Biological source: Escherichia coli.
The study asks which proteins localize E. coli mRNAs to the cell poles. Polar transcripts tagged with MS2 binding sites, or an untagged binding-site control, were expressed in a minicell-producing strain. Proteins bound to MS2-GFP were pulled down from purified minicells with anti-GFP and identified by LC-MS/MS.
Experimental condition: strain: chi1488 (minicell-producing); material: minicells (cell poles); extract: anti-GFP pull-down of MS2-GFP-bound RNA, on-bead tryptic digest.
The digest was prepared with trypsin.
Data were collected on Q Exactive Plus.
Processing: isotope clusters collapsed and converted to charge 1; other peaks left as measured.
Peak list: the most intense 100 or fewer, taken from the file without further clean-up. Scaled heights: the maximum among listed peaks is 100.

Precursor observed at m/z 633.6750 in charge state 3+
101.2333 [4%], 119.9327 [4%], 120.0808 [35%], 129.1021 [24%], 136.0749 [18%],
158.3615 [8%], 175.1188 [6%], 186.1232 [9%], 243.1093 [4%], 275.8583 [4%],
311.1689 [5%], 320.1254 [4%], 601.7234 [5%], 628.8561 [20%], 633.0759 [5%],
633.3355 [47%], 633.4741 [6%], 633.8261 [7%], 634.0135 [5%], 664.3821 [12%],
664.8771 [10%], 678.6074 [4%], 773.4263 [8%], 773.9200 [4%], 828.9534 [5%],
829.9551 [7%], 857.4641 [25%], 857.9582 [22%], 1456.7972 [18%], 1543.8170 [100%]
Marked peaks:
y1	175.1188
b3	243.1093
y11++	628.8561
y12++	664.3821
y15++	828.9534
y16++	857.4641
y16++ isotope	857.9582
y13	1456.7972
y14	1543.8170
Best hit: ANGLSEAMLDRLALTPAR
Estimated confidence: fairly confident, 90%
Monoisotopic mass: 1898.0044 Da
Error: -0.6 ppm
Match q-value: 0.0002
Protein: Gamma-glutamyl phosphate reductase (proA, Q8X7N4)
Species: Escherichia coli
Precursor neutral mass: 1898.003 Da
Stretches of unproven order: A1-N2, M8-A17